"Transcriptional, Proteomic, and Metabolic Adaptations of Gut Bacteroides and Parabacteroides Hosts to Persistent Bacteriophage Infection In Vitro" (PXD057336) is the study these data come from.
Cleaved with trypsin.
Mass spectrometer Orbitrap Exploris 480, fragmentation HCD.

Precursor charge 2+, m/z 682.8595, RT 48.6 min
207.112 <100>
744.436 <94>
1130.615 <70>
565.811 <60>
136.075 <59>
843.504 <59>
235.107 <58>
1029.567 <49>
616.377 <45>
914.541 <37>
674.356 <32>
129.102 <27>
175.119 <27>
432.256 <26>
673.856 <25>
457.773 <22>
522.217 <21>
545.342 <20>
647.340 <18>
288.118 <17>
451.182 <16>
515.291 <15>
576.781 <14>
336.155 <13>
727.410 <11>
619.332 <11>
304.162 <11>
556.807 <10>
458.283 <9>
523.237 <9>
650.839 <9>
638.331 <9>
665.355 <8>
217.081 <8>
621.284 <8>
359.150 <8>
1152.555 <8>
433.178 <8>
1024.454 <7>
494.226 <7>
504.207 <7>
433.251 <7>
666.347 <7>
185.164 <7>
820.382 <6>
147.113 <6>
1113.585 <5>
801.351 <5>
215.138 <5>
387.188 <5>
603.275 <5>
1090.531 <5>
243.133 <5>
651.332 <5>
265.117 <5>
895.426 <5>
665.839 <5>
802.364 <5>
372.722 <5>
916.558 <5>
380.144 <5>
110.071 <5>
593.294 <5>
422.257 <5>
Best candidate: AYTDAVQAIKER
Confidence: 99%
Not ruled out: none close
Modified residues: none
Matched intensity: 83%
Bond coverage: 11 of 11
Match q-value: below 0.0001
Residues the ladder does not order: none
Interpreted peaks:
207.112 <100> (a2)
744.436 <94> (y6)
1130.615 <70> (y10)
565.811 <60> (y10²⁺)
136.075 <59> (immonium Y)
843.504 <59> (y7)
235.107 <58> (b2)
1029.567 <49> (y9)
616.377 <45> (y5)
914.541 <37> (y8)
674.356 <32> (p-H2O²⁺ iso1)
129.102 <27> (?)
175.119 <27> (y1)
432.256 <26> (y3)
673.856 <25> (p-H2O²⁺)
457.773 <22> (y8²⁺)
522.217 <21> (b5)
545.342 <20> (y4)
647.340 <18> (y11²⁺)
288.118 <17> (internal TDA)
451.182 <16> (b4)
515.291 <15> (y9²⁺)
576.781 <14> (?)
336.155 <13> (b3)
727.410 <11> (y6-NH3)
619.332 <11> (?)
304.162 <11> (y2)
556.807 <10> (y10-H2O²⁺)
458.283 <9> (?)
523.237 <9> (?)
650.839 <9> (?)
638.331 <9> (?)
665.355 <8> (?)
217.081 <8> (internal TD)
621.284 <8> (b6)
359.150 <8> (?)
1152.555 <8> (?)
433.178 <8> (?)
1024.454 <7> (?)
494.226 <7> (a5)
504.207 <7> (b5-H2O)
433.251 <7> (?)
666.347 <7> (?)
185.164 <7> (?)
820.382 <6> (b8)
147.113 <6> (?)
1113.585 <5> (y10-NH3)
801.351 <5> (?)
215.138 <5> (?)
387.188 <5> (internal TDAV)
603.275 <5> (b6-H2O)
1090.531 <5> (?)
243.133 <5> (?)
651.332 <5> (?)
265.117 <5> (internal YT)
895.426 <5> (?)
665.839 <5> (?)
802.364 <5> (b8-H2O)
372.722 <5> (y6²⁺)
916.558 <5> (?)
380.144 <5> (internal YTD)
110.071 <5> (?)
593.294 <5> (a6)
422.257 <5> (y7²⁺)